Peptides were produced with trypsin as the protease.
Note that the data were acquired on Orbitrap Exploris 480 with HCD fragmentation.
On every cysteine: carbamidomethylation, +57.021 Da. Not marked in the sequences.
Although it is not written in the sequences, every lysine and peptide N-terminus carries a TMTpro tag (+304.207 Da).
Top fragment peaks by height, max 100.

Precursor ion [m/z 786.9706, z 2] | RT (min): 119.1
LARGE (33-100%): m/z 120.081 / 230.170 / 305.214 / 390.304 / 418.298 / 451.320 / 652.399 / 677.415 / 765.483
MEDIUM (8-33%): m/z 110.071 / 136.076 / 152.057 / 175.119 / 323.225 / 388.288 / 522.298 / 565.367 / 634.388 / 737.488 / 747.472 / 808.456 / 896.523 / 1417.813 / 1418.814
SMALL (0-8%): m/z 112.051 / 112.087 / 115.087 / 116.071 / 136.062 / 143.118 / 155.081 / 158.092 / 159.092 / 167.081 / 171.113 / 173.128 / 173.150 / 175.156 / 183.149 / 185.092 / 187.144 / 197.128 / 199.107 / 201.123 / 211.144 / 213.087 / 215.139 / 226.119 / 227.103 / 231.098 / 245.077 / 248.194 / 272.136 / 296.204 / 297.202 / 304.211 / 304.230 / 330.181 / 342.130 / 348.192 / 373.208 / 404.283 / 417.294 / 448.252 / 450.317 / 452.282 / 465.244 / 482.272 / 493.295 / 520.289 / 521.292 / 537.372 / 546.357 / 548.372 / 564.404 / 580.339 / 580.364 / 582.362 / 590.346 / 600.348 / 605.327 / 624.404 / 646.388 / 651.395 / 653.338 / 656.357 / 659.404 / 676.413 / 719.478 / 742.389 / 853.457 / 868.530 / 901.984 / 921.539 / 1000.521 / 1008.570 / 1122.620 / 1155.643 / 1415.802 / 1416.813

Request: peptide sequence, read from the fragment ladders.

A neutral mass of 1571.927 Da follows from the precursor at m/z 786.9706 with charge 2+.

y ladder as read from the C-terminus, with water plus a proton (19.018) as the base:
y1 451.320: +432.302 = K(+304.21)
y2 580.364: +129.044 = E
y3 677.415: +97.051 = P
y4 808.456: +131.041 = M
y5 921.539: +113.083 = L/I
y6 1008.570: +87.031 = S
y7 1155.643: +147.073 = F
Going from the last y ion to the whole peptide (MH+): 417.29 = L/I with the terminal +304.21

b series, reading in from the N-terminus, initial value a proton (1.007):
b1 418.298: +417.291 = L/I with the terminal +304.21
b2 565.367: +147.069 = F
b3 652.399: +87.032 = S
b4 765.483: +113.084 = L/I
b5 896.523: +131.040 = M
b7 1122.620: +226.097 = a gap, perhaps E + P
Interval from the last b ion to the full peptide (MH+ less H2O): 432.30 = K(+304.21)

The spectrum is assigned to IFSLMPEK, calculated mass 1571.924 Da. The ladders do not distinguish L from I.

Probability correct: 0.99
Peaks accounted for:
451.320: y1
580.364: y2
677.415: y3
808.456: y4
921.539: y5
1008.570: y6
1155.643: y7
418.298: b1
565.367: b2
652.399: b3
765.483: b4
896.523: b5
1122.620: b7
659.404: y3-18
634.388: b3-18
747.472: b4-18
390.304: a1
537.372: a2
624.404: a3
737.488: a4
868.530: a5
173.128: internal-SL-28
199.107: internal-PE-28
201.123: internal-SL
227.103: internal-PE
330.181: internal-FSL-18
348.192: internal-FSL
120.081: immonium F
305.214: whole tag